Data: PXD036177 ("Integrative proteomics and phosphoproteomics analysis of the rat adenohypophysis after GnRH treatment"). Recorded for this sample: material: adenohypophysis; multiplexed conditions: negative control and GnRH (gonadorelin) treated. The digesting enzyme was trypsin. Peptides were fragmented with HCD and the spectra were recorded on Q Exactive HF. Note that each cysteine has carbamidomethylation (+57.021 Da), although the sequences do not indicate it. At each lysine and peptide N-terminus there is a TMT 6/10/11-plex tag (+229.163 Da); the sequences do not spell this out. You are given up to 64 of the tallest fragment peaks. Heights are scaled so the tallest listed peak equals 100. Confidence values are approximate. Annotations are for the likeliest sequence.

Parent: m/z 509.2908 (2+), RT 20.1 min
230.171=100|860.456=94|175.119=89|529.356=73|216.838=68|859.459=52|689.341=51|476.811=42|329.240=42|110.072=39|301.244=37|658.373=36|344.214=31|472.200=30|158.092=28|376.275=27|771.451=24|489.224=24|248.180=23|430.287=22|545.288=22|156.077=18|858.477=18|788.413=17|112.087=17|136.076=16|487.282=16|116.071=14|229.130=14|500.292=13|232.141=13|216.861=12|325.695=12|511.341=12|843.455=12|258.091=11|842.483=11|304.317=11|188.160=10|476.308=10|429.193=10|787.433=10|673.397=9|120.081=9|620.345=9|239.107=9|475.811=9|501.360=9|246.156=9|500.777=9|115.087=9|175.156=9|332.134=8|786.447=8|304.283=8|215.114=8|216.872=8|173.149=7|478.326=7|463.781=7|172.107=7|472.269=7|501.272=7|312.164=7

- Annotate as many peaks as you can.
  cleaved tag at 230.171; y1 at 175.119; b3 at 529.356; y6 at 689.341; b1 at 329.240; a1 at 301.244; y4-NH3 at 472.200; y1-NH3 at 158.092; y4 at 489.224; b2 at 430.287; imm(R-NH3) at 112.087; y2 at 232.141; b3-H2O at 511.341; b6 at 843.455; a3 at 501.360; precursor-NH3^2 at 500.777; b5 at 786.447; y2-NH3 at 215.114

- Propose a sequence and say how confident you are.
  VTVPCGR (probable, 90%)

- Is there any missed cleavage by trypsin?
  No.